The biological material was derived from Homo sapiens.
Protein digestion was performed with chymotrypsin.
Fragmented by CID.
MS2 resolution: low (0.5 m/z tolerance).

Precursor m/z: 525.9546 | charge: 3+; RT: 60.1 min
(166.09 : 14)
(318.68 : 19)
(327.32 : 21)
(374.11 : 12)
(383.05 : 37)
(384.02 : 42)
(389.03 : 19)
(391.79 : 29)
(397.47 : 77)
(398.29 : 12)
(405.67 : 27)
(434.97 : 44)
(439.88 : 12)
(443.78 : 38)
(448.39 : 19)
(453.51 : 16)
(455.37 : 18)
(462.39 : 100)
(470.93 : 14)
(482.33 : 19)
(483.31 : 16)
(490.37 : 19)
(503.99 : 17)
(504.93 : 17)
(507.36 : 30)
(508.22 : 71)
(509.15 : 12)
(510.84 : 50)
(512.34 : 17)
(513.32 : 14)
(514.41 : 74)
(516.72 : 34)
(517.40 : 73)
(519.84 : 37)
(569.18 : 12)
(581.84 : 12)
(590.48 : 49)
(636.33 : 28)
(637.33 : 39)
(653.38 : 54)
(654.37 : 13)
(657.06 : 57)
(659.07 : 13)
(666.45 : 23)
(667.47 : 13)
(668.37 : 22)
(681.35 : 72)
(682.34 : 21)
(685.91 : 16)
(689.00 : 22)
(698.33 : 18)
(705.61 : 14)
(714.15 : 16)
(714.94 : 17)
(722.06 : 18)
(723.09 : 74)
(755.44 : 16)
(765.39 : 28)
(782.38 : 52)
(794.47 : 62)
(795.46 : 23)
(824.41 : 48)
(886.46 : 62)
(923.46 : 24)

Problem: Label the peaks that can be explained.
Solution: 653.38 y5, 327.32 y5^2, 782.38 y6, 391.79 y6^2, 448.39 y7^2, 504.93 y8^2, 681.35 b6, 794.47 b7, 923.46 b8, 462.39 b8^2, 590.48 b10^2, 659.07 b11^2, 723.09 b12^2, 507.36 y4-H2O, 636.33 y5-NH3, 765.39 y6-NH3, 654.37 y5 M+1, 682.34 b6 M+1, 795.46 b7 M+1

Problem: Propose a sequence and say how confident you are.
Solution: KPNLDLLEQQHQL (prob. 99%)